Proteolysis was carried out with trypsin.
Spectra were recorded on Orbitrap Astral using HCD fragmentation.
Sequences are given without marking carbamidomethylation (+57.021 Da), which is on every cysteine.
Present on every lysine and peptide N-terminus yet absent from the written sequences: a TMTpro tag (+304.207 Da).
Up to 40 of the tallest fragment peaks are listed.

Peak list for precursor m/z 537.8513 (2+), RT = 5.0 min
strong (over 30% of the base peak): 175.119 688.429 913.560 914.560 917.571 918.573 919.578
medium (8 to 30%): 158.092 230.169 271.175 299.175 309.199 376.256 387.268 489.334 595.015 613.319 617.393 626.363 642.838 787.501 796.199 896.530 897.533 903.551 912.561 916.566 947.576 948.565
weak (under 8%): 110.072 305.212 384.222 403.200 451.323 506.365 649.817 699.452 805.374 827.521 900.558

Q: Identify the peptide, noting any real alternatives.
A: AIQAVLR
Assignment confidence: secure

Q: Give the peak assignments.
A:
* 158.092 = y1-NH3
* 175.119 = y1
* 271.175 = y2-NH3
* 305.212 = cleaved tag
* 376.256 = b1
* 387.268 = y3
* 489.334 = b2
* 617.393 = b3
* 688.429 = b4
* 699.452 = y6
* 787.501 = b5

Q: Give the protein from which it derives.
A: Peroxisomal acyl-coenzyme A oxidase 1 (ACOX1, Q15067), residues 550 to 556.